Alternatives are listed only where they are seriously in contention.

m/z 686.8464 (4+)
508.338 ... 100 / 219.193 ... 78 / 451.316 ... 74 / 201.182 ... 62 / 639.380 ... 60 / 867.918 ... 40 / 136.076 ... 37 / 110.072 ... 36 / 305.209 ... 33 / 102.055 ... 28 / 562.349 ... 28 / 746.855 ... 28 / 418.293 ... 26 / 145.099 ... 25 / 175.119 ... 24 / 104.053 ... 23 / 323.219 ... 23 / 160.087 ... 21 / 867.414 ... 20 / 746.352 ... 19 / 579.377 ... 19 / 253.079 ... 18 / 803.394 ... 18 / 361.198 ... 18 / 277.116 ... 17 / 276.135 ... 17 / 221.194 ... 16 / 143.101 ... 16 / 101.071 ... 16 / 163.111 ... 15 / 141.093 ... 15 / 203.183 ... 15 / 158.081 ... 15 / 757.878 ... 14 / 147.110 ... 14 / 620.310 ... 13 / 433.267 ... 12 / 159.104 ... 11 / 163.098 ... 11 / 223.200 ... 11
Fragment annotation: y_2 508.338; y_1 451.316; y_3 639.380; imm(Y) 136.076; whole tag 305.209; imm(E) 102.055; imm(M) 104.053; imm(Q) 101.071; b_10 2+ 757.878; b_8 2+ 620.310
Peptide call: YEK(+304.21)EEGAQFQFEESVMGK(+304.21) (highly likely)
Modified residues: an iTRAQ 8-plex tag on K3 and an iTRAQ 8-plex tag on K18
Formula: C108[13C]14H186N28[15N]2O39S
Share of listed intensity explained: 37%
Bond coverage: 5 of 17
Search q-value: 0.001
Residues whose order the peaks leave open: Y1-Q8, F9-Q10, F11-V15

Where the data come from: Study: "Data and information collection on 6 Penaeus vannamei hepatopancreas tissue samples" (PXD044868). Sample from Penaeus vannamei. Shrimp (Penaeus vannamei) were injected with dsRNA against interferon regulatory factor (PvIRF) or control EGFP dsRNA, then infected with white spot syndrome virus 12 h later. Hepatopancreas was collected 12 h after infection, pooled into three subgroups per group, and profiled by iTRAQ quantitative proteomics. Conditions of this sample: material: hepatopancreas; treatment: white spot syndrome virus infection; time: 12 h post infection. The protease used was trypsin. Acquired on Q Exactive HF.